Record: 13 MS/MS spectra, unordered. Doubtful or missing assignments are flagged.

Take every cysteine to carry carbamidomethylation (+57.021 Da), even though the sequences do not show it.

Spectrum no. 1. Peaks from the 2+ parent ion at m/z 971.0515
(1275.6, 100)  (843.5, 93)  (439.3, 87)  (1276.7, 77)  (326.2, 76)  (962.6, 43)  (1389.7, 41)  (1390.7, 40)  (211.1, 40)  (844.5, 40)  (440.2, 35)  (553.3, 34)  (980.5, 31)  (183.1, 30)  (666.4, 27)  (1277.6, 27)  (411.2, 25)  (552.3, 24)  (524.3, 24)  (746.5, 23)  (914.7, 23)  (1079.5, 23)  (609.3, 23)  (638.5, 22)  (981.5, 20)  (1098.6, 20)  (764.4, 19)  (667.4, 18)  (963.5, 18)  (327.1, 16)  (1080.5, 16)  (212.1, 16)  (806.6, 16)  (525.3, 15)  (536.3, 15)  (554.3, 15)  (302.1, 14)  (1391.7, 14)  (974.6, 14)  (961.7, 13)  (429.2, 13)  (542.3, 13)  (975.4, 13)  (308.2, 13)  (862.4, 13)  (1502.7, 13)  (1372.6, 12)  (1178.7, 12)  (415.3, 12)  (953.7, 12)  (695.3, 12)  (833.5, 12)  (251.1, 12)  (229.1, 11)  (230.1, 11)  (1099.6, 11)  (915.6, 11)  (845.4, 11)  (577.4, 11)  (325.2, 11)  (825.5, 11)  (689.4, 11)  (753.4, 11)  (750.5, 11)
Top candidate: LPLDINPVVHPHGHIFK[Label:13C(6)15N(2)] - strong, 95%
PTMs: a heavy SILAC label on K17; Formula: C86[13C]6H141N23[15N]2O21
Ions assigned: 183.1 a2; 211.1 b2; 302.1 y2; 411.2 a4; 415.3 y3; 439.3 b4; 440.2 b4 iso1; 524.3 a5; 552.3 y4 or b5; 609.3 y5; 638.5 y11++; 666.4 b6; 695.3 y12++ or b13++; 746.5 y6 or b7-NH3; 825.5 y7-H2O; 843.5 y7; 844.5 y7 iso1; 862.4 b8; 914.7 y16++; 980.5 y8; 981.5 y8 iso1; 1079.5 y9; 1098.6 b10; 1099.6 b10 iso1; 1178.7 y10; 1275.6 y11; 1276.7 y11 iso1; 1372.6 b13-NH3 or y12-NH3; 1389.7 y12; 1390.7 y12 iso1; 1502.7 y13

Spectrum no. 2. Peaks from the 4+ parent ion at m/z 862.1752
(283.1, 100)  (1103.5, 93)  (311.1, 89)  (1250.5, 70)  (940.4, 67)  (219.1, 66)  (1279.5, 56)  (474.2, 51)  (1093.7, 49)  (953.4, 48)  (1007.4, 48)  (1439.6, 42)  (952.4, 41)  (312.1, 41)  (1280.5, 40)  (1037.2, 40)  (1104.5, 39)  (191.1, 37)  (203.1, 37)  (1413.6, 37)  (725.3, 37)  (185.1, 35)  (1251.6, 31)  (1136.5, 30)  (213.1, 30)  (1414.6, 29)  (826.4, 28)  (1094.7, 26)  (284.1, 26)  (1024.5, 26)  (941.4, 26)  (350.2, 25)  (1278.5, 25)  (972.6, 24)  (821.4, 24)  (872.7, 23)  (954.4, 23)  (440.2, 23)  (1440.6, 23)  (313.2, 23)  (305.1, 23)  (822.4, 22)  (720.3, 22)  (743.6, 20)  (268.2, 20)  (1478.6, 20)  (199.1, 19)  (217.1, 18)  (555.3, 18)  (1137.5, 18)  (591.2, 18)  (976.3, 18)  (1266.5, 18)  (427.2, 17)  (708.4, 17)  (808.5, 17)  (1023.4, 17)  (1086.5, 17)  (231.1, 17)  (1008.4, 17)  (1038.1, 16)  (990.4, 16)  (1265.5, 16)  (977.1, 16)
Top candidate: not identified

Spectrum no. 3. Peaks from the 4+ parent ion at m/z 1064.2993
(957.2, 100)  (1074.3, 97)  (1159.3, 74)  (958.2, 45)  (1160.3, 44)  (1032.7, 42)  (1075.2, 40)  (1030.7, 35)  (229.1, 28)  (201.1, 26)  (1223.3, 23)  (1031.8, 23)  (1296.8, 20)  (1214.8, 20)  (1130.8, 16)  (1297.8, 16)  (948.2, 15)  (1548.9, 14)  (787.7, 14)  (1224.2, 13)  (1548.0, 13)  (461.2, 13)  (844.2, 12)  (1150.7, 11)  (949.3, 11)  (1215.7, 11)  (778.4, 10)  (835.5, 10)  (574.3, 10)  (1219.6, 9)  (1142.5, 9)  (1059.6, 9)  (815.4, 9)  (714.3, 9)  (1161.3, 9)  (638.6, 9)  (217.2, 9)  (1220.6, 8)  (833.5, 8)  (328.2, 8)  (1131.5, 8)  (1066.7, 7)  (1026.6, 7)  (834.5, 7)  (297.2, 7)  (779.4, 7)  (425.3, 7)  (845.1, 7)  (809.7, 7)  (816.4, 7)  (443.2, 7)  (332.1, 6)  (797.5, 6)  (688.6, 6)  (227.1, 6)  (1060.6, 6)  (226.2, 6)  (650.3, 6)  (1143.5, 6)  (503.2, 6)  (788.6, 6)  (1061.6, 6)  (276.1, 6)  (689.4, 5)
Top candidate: not identified

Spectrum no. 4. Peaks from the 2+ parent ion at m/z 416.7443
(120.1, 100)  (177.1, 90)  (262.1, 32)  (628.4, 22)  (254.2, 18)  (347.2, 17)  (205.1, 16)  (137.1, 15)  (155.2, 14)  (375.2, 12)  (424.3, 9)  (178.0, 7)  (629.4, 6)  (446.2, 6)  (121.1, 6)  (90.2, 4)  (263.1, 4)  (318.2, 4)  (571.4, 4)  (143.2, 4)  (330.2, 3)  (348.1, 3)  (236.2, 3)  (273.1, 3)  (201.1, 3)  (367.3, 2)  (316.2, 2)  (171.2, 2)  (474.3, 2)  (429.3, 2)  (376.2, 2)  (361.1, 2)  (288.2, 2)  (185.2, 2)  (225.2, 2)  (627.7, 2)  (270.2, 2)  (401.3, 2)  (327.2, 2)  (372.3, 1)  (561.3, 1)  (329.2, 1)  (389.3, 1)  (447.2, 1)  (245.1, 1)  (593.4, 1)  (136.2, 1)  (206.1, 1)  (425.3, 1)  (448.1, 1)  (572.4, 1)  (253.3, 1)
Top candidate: GFGFGLVK[Label:13C(6)15N(2)] - very strong, 99%
PTMs: a heavy SILAC label on K8; Formula: C35[13C]6H61N7[15N]2O9
Ions assigned: 120.1 F immonium; 137.1 y1-H2O; 155.2 y1; 177.1 a2; 205.1 b2; 236.2 y2-H2O; 254.2 y2; 262.1 b3; 367.3 y3; 424.3 y4; 425.3 y4 iso1; 571.4 y5; 572.4 y5 iso1; 628.4 y6; 629.4 y6 iso1

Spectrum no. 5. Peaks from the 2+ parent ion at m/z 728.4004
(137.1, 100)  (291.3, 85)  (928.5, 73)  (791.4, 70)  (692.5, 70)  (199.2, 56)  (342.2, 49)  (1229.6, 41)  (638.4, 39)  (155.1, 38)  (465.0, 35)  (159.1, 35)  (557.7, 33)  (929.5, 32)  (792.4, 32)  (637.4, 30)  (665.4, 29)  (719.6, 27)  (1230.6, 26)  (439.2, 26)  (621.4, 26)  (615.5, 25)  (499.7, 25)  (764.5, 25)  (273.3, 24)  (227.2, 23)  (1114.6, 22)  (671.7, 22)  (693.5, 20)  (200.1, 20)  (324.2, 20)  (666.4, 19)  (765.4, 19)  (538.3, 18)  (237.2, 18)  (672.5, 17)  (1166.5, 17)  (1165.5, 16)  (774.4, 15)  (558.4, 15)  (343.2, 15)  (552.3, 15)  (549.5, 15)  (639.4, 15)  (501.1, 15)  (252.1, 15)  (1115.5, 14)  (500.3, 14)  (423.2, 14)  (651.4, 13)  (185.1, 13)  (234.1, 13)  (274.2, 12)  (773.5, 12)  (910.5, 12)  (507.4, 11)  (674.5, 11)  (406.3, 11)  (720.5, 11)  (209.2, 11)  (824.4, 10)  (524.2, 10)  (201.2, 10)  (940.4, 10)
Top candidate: ILDWHVANTDK[Label:13C(6)15N(2)]K[Label:13C(6)15N(2)] - very strong, 99%
PTMs: a heavy SILAC label on K11 and a heavy SILAC label on K12; Formula: C53[13C]12H102N14[15N]4O19
Ions assigned: 137.1 y1-H2O; 155.1 y1; 159.1 W immonium; 199.2 a2; 209.2 b2-H2O; 227.2 b2; 273.3 y2-H2O; 291.3 y2; 324.2 b3-H2O; 342.2 b3; 406.3 y3; 465.0 y8++; 500.3 a4; 507.4 y4; 557.7 y9++; 615.5 y10++; 621.4 y5; 637.4 a5; 651.4 b11++; 665.4 b5; 692.5 y6; 693.5 y6 iso1; 719.6 parent-H2O++; 764.5 b6; 773.5 y7-H2O; 774.4 y7-NH3; 791.4 y7; 792.4 y7 iso1; 910.5 y8-H2O; 928.5 y8; 929.5 y8 iso1; 1114.6 y9; 1115.5 y9 iso1; 1165.5 b10; 1229.6 y10; 1230.6 y10 iso1

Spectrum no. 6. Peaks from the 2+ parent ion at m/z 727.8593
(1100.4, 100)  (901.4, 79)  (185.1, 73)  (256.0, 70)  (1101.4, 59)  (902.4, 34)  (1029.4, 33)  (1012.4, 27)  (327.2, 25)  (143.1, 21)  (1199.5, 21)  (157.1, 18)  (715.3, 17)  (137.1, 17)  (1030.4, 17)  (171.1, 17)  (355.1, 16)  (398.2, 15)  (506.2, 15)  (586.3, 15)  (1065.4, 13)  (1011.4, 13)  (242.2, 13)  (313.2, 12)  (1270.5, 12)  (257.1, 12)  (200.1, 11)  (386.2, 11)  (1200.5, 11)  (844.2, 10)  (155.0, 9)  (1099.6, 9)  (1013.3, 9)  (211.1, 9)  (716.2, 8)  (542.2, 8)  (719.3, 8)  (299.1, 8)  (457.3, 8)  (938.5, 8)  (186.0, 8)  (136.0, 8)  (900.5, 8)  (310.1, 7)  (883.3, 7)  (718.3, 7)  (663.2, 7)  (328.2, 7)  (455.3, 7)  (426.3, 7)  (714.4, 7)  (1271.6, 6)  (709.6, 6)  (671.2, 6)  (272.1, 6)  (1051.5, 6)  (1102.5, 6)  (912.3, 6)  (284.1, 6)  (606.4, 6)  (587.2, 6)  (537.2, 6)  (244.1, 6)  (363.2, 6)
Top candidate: LAAVAQGEEENASR[Label:13C(6)15N(4)] - very strong, 99%
PTMs: a heavy SILAC label on R14; Formula: C52[13C]6H97N15[15N]4O24
Ions assigned: 157.1 a2; 185.1 y1 or b2; 256.0 b3; 272.1 y2; 327.2 a4; 355.1 b4; 398.2 a5; 426.3 b5; 457.3 y4; 506.2 y9-H2O++; 537.2 b6-NH3; 586.3 y5; 587.2 y5 iso1; 671.2 y13++; 715.3 y6; 716.2 y6 iso1; 844.2 y7; 883.3 y8-H2O; 901.4 y8; 902.4 y8 iso1; 1011.4 y9-H2O; 1012.4 y9-NH3; 1013.3 y9-NH3 iso1; 1029.4 y9; 1030.4 y9 iso1; 1100.4 y10; 1101.4 y10 iso1; 1199.5 y11; 1200.5 y11 iso1; 1270.5 y12 or b13

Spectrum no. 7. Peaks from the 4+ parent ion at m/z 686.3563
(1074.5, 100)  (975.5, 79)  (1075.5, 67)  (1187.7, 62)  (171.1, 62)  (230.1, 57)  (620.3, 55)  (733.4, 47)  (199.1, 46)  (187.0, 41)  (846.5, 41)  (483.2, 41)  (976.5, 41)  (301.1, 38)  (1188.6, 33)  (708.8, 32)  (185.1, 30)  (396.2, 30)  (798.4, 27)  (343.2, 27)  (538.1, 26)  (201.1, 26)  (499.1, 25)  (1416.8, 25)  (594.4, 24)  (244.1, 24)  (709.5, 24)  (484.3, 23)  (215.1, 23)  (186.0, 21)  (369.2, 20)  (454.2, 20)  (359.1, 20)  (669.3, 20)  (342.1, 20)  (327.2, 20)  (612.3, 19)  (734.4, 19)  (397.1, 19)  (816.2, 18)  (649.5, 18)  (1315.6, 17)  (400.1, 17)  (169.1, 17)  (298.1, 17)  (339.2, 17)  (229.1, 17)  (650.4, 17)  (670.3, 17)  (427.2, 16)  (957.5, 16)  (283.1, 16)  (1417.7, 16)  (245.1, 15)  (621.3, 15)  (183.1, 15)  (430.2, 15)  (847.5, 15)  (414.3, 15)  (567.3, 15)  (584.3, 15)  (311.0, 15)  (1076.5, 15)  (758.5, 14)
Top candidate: VVQGDIGEANEDVTQIVEILHSGPSK[Label:13C(6)15N(2)] - very strong, 99%
PTMs: a heavy SILAC label on K26; Formula: C111[13C]6H192N30[15N]2O43
Ions assigned: 171.1 a2; 199.1 b2; 327.2 b3; 339.2 y3; 396.2 y4; 483.2 y5; 499.1 b5; 584.3 a6; 594.4 y11++ or b6-H2O; 612.3 b6; 620.3 y6; 621.3 y6 iso1; 669.3 b7; 708.8 y13++; 733.4 y7; 734.4 y7 iso1; 758.5 y14++; 798.4 b8; 816.2 y15++; 846.5 y8; 847.5 y8 iso1; 957.5 y9-H2O; 975.5 y9; 976.5 y9 iso1; 1074.5 y10; 1075.5 y10 iso1; 1187.7 y11; 1188.6 y11 iso1; 1315.6 y12; 1416.8 y13; 1417.7 y13 iso1

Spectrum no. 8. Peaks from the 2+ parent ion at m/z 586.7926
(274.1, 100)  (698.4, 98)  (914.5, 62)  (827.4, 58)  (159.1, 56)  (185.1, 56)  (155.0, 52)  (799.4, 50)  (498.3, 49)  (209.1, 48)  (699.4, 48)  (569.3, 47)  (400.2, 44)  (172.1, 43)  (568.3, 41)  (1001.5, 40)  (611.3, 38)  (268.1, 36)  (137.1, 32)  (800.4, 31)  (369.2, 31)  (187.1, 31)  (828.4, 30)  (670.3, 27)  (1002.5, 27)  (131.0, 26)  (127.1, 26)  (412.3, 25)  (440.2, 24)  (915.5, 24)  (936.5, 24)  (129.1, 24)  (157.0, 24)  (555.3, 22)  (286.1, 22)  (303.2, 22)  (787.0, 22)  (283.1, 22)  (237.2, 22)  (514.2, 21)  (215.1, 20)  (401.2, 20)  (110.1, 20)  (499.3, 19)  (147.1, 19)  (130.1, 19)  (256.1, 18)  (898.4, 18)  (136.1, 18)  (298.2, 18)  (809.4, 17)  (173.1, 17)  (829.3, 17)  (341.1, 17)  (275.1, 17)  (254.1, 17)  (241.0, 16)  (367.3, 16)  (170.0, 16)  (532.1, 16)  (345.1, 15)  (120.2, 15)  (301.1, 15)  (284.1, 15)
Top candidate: GNSSESIEAIR[Label:13C(6)15N(4)] - very strong, 99%
PTMs: a heavy SILAC label on R11; Formula: C40[13C]6H79N11[15N]4O20
Ions assigned: 155.0 b2-NH3; 172.1 b2; 185.1 y1; 241.0 b3-H2O; 298.2 y2; 369.2 y3; 498.3 y4; 499.3 y4 iso1; 611.3 y5; 698.4 y6; 699.4 y6 iso1; 827.4 y7; 828.4 y7 iso1; 914.5 y8; 915.5 y8 iso1; 1001.5 y9; 1002.5 y9 iso1

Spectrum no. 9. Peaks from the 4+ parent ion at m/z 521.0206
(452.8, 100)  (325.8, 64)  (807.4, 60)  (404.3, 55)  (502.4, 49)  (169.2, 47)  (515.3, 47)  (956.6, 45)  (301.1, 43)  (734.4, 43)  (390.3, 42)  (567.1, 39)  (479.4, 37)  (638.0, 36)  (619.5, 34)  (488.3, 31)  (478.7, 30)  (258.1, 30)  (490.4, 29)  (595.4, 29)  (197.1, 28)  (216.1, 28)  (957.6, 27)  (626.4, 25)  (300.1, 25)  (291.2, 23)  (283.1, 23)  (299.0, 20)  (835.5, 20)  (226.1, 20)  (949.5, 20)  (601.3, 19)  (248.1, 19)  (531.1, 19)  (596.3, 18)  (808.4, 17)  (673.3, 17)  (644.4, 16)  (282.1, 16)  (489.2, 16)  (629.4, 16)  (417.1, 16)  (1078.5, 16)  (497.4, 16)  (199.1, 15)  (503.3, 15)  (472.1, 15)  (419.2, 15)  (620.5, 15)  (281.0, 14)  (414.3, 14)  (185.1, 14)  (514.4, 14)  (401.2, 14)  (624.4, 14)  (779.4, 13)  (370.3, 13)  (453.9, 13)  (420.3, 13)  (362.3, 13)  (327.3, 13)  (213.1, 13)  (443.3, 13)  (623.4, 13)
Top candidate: R[Label:13C(6)15N(4)]K[Label:13C(6)15N(2)]PDYEPVENTDEAQK[Label:13C(6)15N(2)]K[Label:13C(6)15N(2)] - very strong, 99%
PTMs: a heavy SILAC label on R1, a heavy SILAC label on K2, a heavy SILAC label on K16 and a heavy SILAC label on K17; Formula: C63[13C]24H139N15[15N]10O32
Ions assigned: 291.2 y2; 404.3 b6++; 419.2 y3; 452.8 b7++; 488.3 b12+++; 490.4 y4; 497.4 b4-H2O; 502.4 b8++; 515.3 b4; 567.1 b9++; 619.5 y5; 620.5 y5 iso1; 638.0 y11++; 734.4 y6; 779.4 a6; 807.4 b6; 808.4 b6 iso1; 835.5 y7; 949.5 y8; 1078.5 y9

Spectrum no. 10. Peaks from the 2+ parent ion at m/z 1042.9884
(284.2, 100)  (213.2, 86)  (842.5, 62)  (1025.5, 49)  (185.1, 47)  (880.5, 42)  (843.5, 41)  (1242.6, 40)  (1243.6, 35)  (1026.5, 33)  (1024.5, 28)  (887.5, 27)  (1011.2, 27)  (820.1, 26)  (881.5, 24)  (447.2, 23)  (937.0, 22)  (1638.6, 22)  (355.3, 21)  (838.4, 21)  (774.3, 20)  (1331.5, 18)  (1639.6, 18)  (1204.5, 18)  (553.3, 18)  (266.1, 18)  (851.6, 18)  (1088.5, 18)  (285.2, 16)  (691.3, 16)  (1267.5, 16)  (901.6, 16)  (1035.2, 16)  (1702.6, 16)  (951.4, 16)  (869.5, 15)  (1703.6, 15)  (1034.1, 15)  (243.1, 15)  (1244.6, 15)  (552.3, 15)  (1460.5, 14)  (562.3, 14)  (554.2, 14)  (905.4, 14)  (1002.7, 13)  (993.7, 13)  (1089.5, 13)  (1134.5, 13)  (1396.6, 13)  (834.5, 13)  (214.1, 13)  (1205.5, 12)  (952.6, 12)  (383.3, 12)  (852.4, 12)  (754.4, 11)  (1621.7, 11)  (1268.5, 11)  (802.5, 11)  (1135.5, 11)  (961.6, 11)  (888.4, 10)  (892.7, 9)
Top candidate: VLAVNQENEHLM[Oxidation]EDYEK[Label:13C(6)15N(2)] - very strong, 99%
PTMs: oxidation on M12 and a heavy SILAC label on K17; Formula: C82[13C]6H137N21[15N]2O33S
Ions assigned: 185.1 a2; 213.2 b2; 266.1 b3-H2O or y2-H2O; 284.2 y2 or b3; 355.3 a4; 383.3 b4; 447.2 y3; 562.3 y4; 691.3 y5; 754.4 b7; 820.1 b14++; 838.4 y6; 901.6 y14++ or b15++; 937.0 y15++; 951.4 y7; 993.7 y16++; 1034.1 parent-H2O++; 1088.5 y8; 1089.5 y8 iso1; 1134.5 b10; 1135.5 b10 iso1; 1331.5 y10; 1460.5 y11; 1621.7 b14-NH3; 1638.6 b14; 1639.6 b14 iso1; 1702.6 y13; 1703.6 y13 iso1

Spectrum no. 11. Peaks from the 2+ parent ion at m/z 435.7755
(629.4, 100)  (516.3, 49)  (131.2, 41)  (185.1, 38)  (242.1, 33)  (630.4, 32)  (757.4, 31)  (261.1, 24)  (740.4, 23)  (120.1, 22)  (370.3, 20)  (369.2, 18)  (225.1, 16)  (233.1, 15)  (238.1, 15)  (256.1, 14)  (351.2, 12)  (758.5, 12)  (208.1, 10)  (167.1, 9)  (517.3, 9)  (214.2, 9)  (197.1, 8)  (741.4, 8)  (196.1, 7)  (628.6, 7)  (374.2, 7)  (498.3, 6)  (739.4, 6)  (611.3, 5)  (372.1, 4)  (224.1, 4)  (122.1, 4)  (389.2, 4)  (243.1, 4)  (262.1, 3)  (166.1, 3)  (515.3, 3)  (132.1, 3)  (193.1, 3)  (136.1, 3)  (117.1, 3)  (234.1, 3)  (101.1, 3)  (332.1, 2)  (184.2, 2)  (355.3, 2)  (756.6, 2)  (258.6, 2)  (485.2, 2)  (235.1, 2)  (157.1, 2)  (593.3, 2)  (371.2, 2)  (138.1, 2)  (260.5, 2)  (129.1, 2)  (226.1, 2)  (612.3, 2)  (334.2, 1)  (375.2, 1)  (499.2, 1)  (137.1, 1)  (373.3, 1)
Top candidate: IQLFLAR[Label:13C(6)15N(4)] - very strong, 99%
PTMs: a heavy SILAC label on R7; Formula: C35[13C]6H69N7[15N]4O9
Ions assigned: 120.1 F immonium; 167.1 y1-H2O; 185.1 y1; 214.2 a2; 224.1 b2-H2O; 225.1 b2-NH3; 238.1 y2-H2O; 242.1 b2; 256.1 y2; 258.6 y4++; 351.2 y3-H2O; 355.3 b3; 369.2 y3; 498.3 y4-H2O; 516.3 y4; 517.3 y4 iso1; 611.3 y5-H2O; 629.4 y5; 630.4 y5 iso1; 739.4 y6-H2O; 740.4 y6-NH3; 741.4 y6-NH3 iso1; 757.4 y6; 758.5 y6 iso1

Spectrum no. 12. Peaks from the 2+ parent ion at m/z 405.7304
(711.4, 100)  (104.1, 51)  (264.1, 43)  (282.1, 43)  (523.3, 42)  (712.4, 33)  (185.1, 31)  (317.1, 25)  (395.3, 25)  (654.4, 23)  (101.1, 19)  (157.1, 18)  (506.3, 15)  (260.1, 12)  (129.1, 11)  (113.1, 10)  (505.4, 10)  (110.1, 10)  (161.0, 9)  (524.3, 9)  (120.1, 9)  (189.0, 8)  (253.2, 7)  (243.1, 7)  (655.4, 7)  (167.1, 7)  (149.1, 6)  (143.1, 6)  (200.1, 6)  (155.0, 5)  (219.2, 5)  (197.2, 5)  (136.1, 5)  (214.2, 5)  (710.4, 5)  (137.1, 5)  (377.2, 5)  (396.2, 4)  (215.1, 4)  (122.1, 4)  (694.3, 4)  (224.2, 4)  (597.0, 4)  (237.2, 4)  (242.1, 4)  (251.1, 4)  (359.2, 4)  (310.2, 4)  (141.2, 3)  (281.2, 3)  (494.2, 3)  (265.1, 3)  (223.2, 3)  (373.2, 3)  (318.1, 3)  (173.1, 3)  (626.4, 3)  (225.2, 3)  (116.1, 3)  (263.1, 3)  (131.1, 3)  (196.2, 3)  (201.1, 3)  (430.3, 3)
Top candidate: VGMQIPR[Label:13C(6)15N(4)] - very strong, 99%
PTMs: a heavy SILAC label on R7; Formula: C28[13C]6H61N7[15N]4O9S
Ions assigned: 104.1 M immonium; 129.1 a2; 157.1 b2; 167.1 y1-H2O; 185.1 y1; 260.1 a3; 264.1 y2-H2O; 282.1 y2; 377.2 y3-H2O; 395.3 y3; 396.2 y3 iso1; 506.3 y4-NH3; 523.3 y4; 524.3 y4 iso1; 626.4 b6; 654.4 y5; 655.4 y5 iso1; 694.3 y6-NH3; 711.4 y6; 712.4 y6 iso1

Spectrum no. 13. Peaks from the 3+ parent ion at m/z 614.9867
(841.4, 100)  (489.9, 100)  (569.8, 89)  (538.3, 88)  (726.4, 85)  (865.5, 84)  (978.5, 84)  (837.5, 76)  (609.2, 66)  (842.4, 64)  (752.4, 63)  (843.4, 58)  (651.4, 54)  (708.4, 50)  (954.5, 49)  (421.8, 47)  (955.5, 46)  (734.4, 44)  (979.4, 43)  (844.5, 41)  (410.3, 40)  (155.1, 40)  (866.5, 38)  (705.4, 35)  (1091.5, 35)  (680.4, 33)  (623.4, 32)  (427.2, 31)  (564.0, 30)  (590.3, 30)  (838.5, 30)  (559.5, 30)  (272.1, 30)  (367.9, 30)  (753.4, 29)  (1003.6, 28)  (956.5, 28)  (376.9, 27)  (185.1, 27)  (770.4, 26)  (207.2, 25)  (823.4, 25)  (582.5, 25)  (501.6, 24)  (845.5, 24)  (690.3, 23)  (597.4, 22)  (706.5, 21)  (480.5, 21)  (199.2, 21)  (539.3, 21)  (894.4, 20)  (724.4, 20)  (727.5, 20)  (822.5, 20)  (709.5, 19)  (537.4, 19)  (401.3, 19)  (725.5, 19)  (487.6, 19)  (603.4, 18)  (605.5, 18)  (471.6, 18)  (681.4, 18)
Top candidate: R[Label:13C(6)15N(4)]NEQLTLHDER[Label:13C(6)15N(4)]FEK[Label:13C(6)15N(2)] - very strong, 99%
PTMs: a heavy SILAC label on R1, a heavy SILAC label on R11 and a heavy SILAC label on K14; Formula: C59[13C]18H123N15[15N]10O26
Ions assigned: 155.1 y1; 376.9 b6++; 410.3 b3; 471.6 b11+++; 489.9 y7++; 537.4 y8-H2O++; 538.3 b4; 539.3 b4 iso1; 559.5 b9++; 564.0 b13+++; 597.4 y4; 609.2 parent-H2O+++; 651.4 b5; 724.4 a6; 726.4 y5; 727.5 y5 iso1; 734.4 b6-H2O; 752.4 b6; 753.4 b6 iso1; 823.4 y6-H2O; 841.4 y6; 842.4 y6 iso1; 865.5 b7; 866.5 b7 iso1; 978.5 y7; 979.4 y7 iso1; 1091.5 y8

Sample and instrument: Derived from Homo sapiens. Acquisition was done on Orbitrap Fusion. Expect fragment mass errors of up to 0.5 m/z.